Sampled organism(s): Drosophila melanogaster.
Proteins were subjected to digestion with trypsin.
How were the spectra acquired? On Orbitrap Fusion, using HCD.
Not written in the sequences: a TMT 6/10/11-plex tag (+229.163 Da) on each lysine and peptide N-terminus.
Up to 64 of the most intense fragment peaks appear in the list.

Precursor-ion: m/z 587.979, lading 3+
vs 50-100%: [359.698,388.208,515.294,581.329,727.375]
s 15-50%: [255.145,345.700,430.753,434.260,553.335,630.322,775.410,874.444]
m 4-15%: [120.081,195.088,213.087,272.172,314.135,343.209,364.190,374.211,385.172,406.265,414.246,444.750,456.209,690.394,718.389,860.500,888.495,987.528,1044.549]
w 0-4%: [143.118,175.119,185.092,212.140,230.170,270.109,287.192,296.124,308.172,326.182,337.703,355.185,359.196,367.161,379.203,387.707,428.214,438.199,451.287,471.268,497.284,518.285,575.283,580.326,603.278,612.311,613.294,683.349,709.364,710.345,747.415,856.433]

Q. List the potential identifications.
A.
1. GFFHGIFPDTAAPR, probability 99%

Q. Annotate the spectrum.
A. 120.081 is F immonium; 175.119 is y1+; 185.092 is internal PD-CO; 195.088 is internal HG; 213.087 is internal PD; 230.170 is tag ion; 255.145 is y2-NH3+; 272.172 is y2+; 287.192 is b1+; 296.124 is internal PDT-H2O; 308.172 is internal HGI; 314.135 is internal PDT; 326.182 is y3-NH3+; 343.209 is y3+; 355.185 is y7-H2O++; 359.698 is b4++; 364.190 is y7++; 379.203 is b5-H2O++; 385.172 is internal PDTA; 388.208 is b5++; 406.265 is a2+; 414.246 is y4+; 434.260 is b2+; 444.750 is b6++; 456.209 is internal PDTAA; 497.284 is y5-H2O+; 515.294 is y5+; 518.285 is b7++; 553.335 is a3+; 581.329 is b3+; 612.311 is y6-H2O+; 613.294 is y6-NH3+; 630.322 is y6+; 690.394 is a4+; 709.364 is y7-H2O+; 710.345 is y7-NH3+; 718.389 is b4+; 727.375 is y7+; 747.415 is a5+; 775.410 is b5+; 856.433 is y8-H2O+; 860.500 is a6+; 874.444 is y8+; 888.495 is b6+; 987.528 is y9+; 1044.549 is y10+

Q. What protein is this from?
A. Tyrosine--tRNA ligase, mitochondrial (TyrRS-m, Q9W107), residues 35 to 48.

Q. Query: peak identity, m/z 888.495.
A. That peak, m/z 888.495, is b6+: the first 6 residues (GFFHGI), charge 1+.

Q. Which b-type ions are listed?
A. b1, b2, b3, b4, b5, b6 and b7.

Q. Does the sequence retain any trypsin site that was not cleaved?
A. No, none.